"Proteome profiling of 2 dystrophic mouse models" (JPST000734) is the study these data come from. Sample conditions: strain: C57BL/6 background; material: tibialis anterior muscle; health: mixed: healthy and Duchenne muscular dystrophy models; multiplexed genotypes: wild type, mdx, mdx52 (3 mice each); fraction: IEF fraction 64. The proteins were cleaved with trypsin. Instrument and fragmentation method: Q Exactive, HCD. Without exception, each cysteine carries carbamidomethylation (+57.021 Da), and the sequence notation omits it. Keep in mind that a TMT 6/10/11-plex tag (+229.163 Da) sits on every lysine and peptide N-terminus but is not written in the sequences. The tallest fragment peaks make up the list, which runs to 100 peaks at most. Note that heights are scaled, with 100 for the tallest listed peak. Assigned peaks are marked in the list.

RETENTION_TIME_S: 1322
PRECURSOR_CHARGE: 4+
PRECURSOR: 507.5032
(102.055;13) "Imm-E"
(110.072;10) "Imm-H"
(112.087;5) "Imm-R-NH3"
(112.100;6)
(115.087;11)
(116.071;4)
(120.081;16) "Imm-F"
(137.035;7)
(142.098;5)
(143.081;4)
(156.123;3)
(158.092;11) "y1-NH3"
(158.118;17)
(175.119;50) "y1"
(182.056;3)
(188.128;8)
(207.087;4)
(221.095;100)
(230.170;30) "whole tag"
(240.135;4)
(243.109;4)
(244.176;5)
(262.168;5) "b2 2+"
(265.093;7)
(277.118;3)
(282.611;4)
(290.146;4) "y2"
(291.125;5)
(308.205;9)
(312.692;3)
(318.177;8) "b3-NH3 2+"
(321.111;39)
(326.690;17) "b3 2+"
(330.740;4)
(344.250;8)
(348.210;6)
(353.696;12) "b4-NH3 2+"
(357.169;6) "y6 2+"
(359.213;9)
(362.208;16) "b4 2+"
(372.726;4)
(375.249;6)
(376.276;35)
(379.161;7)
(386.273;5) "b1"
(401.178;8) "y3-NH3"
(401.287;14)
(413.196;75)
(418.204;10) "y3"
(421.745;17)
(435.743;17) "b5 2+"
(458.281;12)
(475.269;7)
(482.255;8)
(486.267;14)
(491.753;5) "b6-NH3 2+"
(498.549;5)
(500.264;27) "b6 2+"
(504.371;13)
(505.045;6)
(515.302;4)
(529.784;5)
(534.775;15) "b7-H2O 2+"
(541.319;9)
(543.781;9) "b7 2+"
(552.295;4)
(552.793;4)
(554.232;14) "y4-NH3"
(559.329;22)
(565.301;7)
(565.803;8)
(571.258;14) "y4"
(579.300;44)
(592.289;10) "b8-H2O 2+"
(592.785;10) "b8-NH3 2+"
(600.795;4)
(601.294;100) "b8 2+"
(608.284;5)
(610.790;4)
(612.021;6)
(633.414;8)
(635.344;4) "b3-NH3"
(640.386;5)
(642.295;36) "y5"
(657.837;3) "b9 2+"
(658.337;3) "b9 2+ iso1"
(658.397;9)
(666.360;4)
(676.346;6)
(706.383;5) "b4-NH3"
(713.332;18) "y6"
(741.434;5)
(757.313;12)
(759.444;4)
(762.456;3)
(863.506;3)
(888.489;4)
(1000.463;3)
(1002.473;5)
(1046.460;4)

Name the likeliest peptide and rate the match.
RHEAFESDLAAH[Oxidation]QDR [90%]

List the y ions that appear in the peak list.
y1, y2, y3, y4, y5 and y6.

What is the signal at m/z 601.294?
mz=601.294; ion=b8 2+; description=the first 8 residues (RHEAFESD), charge 2+